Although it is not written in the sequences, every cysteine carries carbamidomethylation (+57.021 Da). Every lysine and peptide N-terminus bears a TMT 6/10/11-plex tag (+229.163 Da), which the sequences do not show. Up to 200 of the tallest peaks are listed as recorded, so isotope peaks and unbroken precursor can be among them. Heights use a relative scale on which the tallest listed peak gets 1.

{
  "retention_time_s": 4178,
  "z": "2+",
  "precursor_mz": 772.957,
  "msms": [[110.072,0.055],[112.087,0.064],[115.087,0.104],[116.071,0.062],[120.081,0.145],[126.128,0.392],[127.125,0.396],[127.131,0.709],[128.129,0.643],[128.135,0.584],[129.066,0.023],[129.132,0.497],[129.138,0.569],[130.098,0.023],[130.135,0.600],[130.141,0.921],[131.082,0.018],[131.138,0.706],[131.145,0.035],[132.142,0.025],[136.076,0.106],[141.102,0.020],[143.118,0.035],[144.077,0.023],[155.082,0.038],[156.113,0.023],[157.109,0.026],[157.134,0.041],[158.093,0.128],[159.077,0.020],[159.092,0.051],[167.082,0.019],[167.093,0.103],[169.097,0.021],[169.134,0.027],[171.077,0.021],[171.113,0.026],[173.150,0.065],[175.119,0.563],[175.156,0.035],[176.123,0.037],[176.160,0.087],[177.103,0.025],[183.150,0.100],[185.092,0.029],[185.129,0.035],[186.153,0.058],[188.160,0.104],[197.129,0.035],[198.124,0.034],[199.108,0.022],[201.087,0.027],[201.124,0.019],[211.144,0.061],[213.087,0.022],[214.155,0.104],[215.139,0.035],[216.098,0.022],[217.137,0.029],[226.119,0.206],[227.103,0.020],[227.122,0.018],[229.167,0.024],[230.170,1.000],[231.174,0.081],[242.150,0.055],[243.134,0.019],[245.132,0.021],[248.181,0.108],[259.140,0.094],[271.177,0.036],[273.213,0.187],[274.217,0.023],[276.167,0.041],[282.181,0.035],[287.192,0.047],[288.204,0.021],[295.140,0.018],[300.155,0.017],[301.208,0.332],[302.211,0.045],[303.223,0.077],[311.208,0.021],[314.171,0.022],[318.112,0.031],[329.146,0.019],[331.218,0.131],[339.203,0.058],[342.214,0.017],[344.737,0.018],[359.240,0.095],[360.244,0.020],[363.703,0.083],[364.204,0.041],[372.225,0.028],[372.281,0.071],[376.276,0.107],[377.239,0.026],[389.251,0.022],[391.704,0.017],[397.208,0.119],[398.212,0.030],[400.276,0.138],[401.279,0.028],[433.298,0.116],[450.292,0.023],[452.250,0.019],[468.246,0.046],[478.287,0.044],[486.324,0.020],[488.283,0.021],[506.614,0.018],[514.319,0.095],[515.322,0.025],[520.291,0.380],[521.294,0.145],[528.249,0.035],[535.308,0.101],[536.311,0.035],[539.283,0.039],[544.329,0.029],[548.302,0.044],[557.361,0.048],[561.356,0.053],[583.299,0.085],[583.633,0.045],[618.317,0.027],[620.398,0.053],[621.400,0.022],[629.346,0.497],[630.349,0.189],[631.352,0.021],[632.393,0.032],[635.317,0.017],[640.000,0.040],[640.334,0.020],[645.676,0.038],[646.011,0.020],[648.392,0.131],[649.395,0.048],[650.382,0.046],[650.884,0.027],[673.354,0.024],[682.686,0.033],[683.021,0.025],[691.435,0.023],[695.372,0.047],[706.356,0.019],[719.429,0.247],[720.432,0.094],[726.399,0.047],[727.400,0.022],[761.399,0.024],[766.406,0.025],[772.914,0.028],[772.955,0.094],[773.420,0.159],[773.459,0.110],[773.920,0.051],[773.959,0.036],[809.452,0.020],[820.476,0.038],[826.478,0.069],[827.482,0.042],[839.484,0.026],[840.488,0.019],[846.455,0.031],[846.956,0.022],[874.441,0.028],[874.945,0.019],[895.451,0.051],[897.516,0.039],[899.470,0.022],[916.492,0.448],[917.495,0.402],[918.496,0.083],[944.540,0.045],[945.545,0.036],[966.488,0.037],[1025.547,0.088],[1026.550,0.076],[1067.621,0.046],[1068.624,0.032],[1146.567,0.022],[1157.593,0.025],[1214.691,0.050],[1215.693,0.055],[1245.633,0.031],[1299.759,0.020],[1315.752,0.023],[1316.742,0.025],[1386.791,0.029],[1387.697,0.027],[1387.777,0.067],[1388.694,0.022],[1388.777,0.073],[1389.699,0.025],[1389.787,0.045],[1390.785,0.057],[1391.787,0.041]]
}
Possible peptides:
  TFGLAPQIEALR | high
Mods: only the fixed ones
Molecular formula: C68[13C]4H118N17[15N]O19
Intensity explained: 55%
Taxon: Synechococcus elongatus
Measured neutral mass: 1543.899 Da
Residues whose order the peaks leave open: P6-Q7
Peak annotations: 112.087 is immonium R-NH3, 120.081 is immonium F, 126.128 is reporter ion, 127.125 is reporter ion, 127.131 is reporter ion, 128.129 is reporter ion, 128.135 is reporter ion, 129.132 is reporter ion, 129.138 is reporter ion, 130.135 is reporter ion, 130.141 is reporter ion, 131.138 is reporter ion, 131.145 is reporter ion, 132.142 is reporter ion M+1, 157.109 is y1-H2O, 158.093 is y1-NH3, 175.119 is y1, 176.123 is y1 M+1, 230.170 is intact tag, 231.174 is intact tag M+1, 242.150 is int(GLA), 271.177 is y2-NH3, 282.181 is int(LAP), 288.204 is y2, 303.223 is a1, 314.171 is int(IEA), 331.218 is b1, 339.203 is int(PQI), 342.214 is y3-NH3, 359.240 is y3, 360.244 is y3 M+1, 450.292 is a2, 468.246 is int(PQIE), 478.287 is b2, 488.283 is y4, 535.308 is b3, 536.311 is b3 M+1, 539.283 is int(PQIEA), 620.398 is a4, 621.400 is a4 M+1, 648.392 is b4, 649.395 is b4 M+1, 691.435 is a5, 719.429 is b5, 720.432 is b5 M+1, 772.955 is precursor 2+, 773.459 is precursor 2+ M+1, 773.959 is precursor 2+ M+2, 809.452 is y7-NH3, 826.478 is y7, 827.482 is y7 M+1, 897.516 is y8, 944.540 is b7, 945.545 is b7 M+1, 1067.621 is y10, 1068.624 is y10 M+1, 1214.691 is y11, 1215.693 is y11 M+1
Probable co-eluting peptide: AVNDPIADMLTR (2+), giving 276.167 is y2, 389.251 is y3, 400.276 is b2, 514.319 is b3, 520.291 is y4, 629.346 is b4, 635.317 is y5, 706.356 is y6, 726.399 is b5, 839.484 is b6, 916.492 is y8, 1025.547 is b8

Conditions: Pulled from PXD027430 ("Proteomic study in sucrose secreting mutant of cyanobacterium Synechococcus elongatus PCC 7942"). Origin (species): Synechococcus elongatus PCC 7942 = FACHB-805. The digestion used trypsin. Measurements were performed with Q Exactive HF as the instrument.